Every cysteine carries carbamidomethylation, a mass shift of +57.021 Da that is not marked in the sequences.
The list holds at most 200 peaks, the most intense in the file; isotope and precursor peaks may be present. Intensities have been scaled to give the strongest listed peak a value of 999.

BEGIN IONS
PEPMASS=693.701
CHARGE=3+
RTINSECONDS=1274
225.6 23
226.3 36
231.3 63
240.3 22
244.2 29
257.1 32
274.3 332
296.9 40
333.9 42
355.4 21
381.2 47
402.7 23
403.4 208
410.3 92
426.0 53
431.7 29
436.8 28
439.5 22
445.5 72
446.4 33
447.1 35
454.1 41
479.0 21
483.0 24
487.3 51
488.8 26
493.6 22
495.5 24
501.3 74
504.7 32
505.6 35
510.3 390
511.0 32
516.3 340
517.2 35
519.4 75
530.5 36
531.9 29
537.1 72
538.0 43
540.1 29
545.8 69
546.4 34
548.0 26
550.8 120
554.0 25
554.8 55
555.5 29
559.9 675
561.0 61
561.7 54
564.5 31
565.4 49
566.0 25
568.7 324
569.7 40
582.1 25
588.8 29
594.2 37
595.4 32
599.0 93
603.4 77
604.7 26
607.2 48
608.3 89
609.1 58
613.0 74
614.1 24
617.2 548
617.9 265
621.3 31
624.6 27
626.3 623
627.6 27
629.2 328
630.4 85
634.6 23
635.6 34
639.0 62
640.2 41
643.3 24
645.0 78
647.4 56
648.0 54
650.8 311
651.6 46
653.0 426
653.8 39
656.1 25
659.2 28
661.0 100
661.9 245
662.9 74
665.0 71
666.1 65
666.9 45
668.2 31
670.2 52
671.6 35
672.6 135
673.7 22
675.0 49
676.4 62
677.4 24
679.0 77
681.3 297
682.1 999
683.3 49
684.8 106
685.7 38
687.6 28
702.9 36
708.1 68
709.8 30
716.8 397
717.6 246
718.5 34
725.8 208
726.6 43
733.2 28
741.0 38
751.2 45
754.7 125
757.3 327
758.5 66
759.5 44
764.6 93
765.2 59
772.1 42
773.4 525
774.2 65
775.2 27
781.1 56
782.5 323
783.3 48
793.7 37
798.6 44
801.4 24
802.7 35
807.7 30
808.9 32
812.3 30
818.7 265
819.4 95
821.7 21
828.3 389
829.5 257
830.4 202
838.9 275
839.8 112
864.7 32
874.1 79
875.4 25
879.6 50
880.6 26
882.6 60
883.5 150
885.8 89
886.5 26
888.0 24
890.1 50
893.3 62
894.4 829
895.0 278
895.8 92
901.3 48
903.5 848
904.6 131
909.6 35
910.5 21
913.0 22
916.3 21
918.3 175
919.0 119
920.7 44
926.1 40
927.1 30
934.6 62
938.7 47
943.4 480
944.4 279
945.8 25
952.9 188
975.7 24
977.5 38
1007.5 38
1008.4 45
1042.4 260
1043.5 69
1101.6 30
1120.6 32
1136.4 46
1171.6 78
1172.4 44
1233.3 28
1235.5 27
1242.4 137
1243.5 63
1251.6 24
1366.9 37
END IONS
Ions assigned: 510.3: b9-H2O++ | 516.3: y4 | 517.2: y4 13C | 559.9: b15+++ or b10-H2O++ | 568.7: b10++ | 617.2: b11-H2O++ | 626.3: b11++ | 629.2: y5 | 630.4: y5 13C | 650.8: y17+++ | 661.9: b12++ | 681.3: y12-H2O++ | 716.8: b13-H2O++ | 725.8: b13++ | 754.7: y13++ | 757.3: y6 | 773.4: b14-H2O++ | 782.5: b14++ | 818.7: y14++ | 828.3: y7 | 829.5: y7 13C | 838.9: b15++ | 894.4: b16-H2O++ | 903.5: b16++ | 918.3: y16++ | 943.4: y8 | 944.4: y8 13C | 952.9: b17++ | 1042.4: y9 | 1043.5: y9 13C | 1136.4: b10 | 1242.4: y11 | 1243.5: y11 13C
Rank 1: ENAEKKHAEVDAQLIEVR
P(correct): 0.99
Not ruled out: nothing close
Mods: none; Monoisotopic mass: 2078.0756 Da; Backbone bonds with an ion: 14 of 17; From protein: ATP synthase subunit b (atpF, A0A2T5IN75); Residues: 61-78; Observed mass: 2078.081 Da; Residues whose order the peaks leave open: A3-E4, K6-H7, A8-E9

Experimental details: The sample is from Trichococcus patagoniensis. The sample: strain: DSM 18806T; material: cells; treatment: growth at 0 °C; extract: French press lysate, in-gel tryptic digest; fraction: gel slice d. Proteolysis was carried out with trypsin. For these measurements the instrument was LTQ Orbitrap and fragmentation was done by CID. Fragment tolerance: 0.5 m/z.